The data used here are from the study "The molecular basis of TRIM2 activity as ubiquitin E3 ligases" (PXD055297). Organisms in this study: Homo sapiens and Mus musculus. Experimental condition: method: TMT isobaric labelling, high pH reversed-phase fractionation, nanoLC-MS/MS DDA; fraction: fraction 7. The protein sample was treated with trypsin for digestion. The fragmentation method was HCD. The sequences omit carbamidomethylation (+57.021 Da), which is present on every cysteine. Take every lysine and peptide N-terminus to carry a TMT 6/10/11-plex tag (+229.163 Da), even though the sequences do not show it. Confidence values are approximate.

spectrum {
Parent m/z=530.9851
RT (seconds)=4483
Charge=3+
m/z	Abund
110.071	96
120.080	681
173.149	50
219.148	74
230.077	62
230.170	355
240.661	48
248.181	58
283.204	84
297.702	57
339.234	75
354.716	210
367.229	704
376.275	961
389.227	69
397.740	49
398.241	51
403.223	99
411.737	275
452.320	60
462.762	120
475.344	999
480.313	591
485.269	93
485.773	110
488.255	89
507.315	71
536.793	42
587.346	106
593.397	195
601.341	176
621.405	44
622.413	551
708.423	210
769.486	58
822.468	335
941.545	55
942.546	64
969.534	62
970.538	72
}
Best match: HIIDNFFVK
ID confidence: very high
Mods: only the fixed ones
Elemental formula: C71[13C]8H121N15[15N]2O17
Calculated mass: 1589.9335 Da
Precursor mass error: -0.0 ppm
Matched intensity: 86%
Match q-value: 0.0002
Neutral mass: 1589.933 Da
Order not fixed by the main ion series: none
Fragment matches:
mz,ion
110.07,immonium H
120.08,immonium F
230.08,int. DN
230.17,cleaved tag
240.66,b2++
339.23,a1+
354.72,b4++
367.23,b1+
376.28,y1+
403.22,b5-NH3++
411.74,b5++
452.32,a2+
475.34,y2+
480.31,b2+
485.27,b6++
485.77,b6++ M+1
593.40,b3+
622.41,y3+
708.42,b4+
769.49,y4+
822.47,b5+
941.55,a6+
942.55,a6+ M+1
969.53,b6+
970.54,b6+ M+1